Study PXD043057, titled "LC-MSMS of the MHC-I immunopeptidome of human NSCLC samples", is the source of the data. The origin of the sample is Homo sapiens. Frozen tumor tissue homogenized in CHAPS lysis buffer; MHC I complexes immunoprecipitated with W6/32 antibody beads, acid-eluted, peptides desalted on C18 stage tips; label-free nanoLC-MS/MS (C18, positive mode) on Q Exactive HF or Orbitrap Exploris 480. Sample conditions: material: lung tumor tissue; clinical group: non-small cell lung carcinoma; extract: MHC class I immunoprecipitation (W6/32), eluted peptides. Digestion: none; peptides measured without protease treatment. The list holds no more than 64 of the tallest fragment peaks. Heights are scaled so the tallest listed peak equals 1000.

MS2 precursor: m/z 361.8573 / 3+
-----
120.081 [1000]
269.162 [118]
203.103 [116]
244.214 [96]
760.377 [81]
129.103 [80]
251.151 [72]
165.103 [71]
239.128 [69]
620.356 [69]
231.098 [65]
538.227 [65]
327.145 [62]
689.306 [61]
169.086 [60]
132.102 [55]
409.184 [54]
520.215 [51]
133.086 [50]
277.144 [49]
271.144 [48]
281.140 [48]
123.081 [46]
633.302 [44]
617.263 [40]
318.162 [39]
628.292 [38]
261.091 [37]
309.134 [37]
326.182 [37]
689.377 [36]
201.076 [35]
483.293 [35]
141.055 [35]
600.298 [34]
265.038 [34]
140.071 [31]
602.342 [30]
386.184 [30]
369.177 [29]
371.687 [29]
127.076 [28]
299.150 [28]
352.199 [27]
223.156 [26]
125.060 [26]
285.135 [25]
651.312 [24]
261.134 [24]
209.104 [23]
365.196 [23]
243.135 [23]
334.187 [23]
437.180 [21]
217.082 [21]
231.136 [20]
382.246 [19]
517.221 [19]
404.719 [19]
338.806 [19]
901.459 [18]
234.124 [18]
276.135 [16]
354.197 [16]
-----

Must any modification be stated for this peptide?
No, none.

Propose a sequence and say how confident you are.
FQTSHTLHL (99%)

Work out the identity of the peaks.
120.081 -> imm. F | 132.102 -> y1 | 251.151 -> y2-H2O | 269.162 -> y2 | 276.135 -> b2 | 334.187 -> int. HTL-H2O | 352.199 -> int. HTL | 354.197 -> y6++ | 382.246 -> y3 | 404.719 -> y7++ | 483.293 -> y4 | 602.342 -> y5-H2O | 620.356 -> y5 | 689.377 -> y6-H2O